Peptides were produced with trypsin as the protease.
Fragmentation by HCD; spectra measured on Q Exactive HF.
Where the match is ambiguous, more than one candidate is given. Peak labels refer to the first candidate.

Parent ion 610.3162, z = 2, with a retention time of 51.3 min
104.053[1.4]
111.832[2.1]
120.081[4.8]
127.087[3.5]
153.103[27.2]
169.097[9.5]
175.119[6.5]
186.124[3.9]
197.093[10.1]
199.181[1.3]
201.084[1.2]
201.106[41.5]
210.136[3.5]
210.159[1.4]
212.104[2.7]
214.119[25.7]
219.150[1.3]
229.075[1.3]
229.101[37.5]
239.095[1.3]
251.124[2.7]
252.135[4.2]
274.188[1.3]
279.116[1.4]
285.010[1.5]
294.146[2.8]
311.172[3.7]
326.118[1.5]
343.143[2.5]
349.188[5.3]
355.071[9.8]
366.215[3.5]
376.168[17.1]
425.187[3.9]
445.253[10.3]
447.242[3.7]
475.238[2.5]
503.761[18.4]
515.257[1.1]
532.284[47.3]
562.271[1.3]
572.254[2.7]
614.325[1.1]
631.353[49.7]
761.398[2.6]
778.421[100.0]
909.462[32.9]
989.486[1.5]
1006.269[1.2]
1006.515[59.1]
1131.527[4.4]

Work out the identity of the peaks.
104.053 (imm. M); 120.081 (imm. F); 175.119 (y1); 186.124 (a2); 197.093 (b2-NH3); 201.106 (internal-PM-CO); 212.104 (internal-NP); 214.119 (b2); 229.101 (internal-PM); 251.124 (internal-MF-CO); 274.188 (y2); 279.116 (internal-MF); 294.146 (b3-NH3); 311.172 (b3); 343.143 (internal-NPM); 376.168 (internal-PMF); 425.187 (b4-NH3); 445.253 (y4); 475.238 (internal-PMFV); 503.761 (y9 2+); 515.257 (y5-NH3); 532.284 (y5); 562.271 (internal-PMFVS); 572.254 (b5-NH3); 614.325 (y6-NH3); 631.353 (y6); 761.398 (y7-NH3); 778.421 (y7); 909.462 (y8); 989.486 (y9-NH3); 1006.515 (y9)

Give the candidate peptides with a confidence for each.
VNPMFVSGNVR
Reliability: very strong

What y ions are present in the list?
y1, y2, y4, y5, y6, y7, y8 and y9.

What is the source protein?
4-hydroxybutyrate CoA transferase (cat2, Q185L2), residues 77 to 87.